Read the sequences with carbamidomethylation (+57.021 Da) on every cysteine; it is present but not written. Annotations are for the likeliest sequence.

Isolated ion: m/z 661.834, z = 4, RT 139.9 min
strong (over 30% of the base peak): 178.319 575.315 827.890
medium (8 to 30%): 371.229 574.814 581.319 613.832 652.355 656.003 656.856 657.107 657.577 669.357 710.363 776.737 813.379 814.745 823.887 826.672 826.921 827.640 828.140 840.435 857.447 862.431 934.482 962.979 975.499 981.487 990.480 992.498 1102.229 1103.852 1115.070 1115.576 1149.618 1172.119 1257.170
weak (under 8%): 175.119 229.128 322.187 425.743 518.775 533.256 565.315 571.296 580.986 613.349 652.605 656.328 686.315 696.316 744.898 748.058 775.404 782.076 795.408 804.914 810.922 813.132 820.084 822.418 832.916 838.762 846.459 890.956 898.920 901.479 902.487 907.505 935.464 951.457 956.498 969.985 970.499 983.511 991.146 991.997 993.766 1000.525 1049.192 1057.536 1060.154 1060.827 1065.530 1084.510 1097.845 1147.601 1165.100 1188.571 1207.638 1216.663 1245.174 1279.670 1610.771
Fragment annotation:
175.119,y(1)
425.743,z(7)++
518.775,z(9)++
533.256,c(5)
656.003,y(17)+++
657.577,precursor-NH3++++
669.357,y(11)++
696.316,c(6)
710.363,y(18)+++
748.058,y(19)+++
775.404,z(13)++
814.745,z(21)+++
820.084,y(21)+++
832.916,z(14)++
975.499,z(17)++
981.487,c(9)
983.511,y(17)++
990.480,c(18)++
Shortlist:
- DADTIYLATDLDREGEAIAWHLR	90%
Formula: C116H178N32O39; Cleavages seen: 11 of 22; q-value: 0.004; Order not fixed by the main ion series: D1-A2, D3-T4, L7-T9, L11-D12, R13-E14, G15-E16, A17-I18, A19-L22

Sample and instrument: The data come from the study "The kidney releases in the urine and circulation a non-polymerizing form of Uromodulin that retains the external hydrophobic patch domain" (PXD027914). The sample: organism: Homo sapiens; method: Orbitrap Fusion Lumos, trypsin digest, EThcD. Proteins were cut into peptides with trypsin. The spectra were recorded with EThcD fragmentation.